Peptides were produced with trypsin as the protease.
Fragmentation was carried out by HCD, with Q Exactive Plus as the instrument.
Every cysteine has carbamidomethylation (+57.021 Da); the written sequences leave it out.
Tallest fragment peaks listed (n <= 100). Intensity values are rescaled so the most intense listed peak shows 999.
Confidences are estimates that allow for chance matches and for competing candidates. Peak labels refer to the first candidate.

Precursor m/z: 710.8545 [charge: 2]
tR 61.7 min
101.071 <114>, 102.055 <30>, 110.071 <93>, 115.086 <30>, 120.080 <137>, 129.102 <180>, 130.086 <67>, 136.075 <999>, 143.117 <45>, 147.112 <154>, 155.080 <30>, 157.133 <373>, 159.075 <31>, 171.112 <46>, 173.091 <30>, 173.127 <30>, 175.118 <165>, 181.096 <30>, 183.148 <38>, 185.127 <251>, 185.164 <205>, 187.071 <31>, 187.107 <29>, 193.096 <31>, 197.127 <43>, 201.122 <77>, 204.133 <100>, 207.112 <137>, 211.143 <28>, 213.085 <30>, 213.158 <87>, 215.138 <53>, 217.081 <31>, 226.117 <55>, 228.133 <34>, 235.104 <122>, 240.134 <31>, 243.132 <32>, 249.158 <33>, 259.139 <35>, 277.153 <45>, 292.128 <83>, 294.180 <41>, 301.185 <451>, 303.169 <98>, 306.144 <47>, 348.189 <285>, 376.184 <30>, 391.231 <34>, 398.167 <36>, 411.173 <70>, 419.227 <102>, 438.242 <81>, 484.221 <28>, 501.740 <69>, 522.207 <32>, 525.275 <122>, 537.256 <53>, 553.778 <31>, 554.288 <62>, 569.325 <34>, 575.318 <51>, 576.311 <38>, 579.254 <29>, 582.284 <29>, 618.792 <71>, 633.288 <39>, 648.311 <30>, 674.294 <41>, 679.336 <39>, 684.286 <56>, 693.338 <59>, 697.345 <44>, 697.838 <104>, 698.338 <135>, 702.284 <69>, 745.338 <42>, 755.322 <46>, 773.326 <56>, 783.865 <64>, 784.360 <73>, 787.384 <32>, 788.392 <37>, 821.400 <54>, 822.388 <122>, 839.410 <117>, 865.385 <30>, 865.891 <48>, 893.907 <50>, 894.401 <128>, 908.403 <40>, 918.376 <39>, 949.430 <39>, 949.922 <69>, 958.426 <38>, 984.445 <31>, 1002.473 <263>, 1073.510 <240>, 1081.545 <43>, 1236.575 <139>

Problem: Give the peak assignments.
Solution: 136.075 -> imm. Y; 301.185 -> y3; 157.133 -> a2; 348.189 -> b3; 1002.473 -> y8; 185.127 -> b2; 1073.510 -> y9; 129.102 -> y1-H2O; 147.112 -> y1; 1236.575 -> y10; 207.112 -> internal YA-CO; 235.104 -> internal YA; 822.388 -> y7-NH3; 525.275 -> y5; 839.410 -> y7; 101.071 -> imm. Q; 419.227 -> b4; 204.133 -> y2; 110.071 -> imm. H; 292.128 -> internal YQ; 438.242 -> y4; 618.792 -> y10²⁺; 411.173 -> internal WSH; 501.740 -> y8²⁺; 130.086 -> y1-NH3; 693.338 -> y6-H2O; 821.400 -> y7-H2O; 537.256 -> y9²⁺; 277.153 -> internal LY; 398.167 -> internal YAY; 391.231 -> a4; 249.158 -> internal LY-CO; 155.080 -> internal PG; 582.284 -> b5; 187.107 -> y2-NH3

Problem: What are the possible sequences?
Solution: ALYAYQWSHPGK
Confidence in the match: 99%
Other contenders: -

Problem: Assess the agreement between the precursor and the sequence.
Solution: The computed m/z is 710.8540; the error is therefore +0.6 ppm.

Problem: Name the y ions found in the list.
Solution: y1, y2, y3, y4, y5, y7, y8, y9 and y10.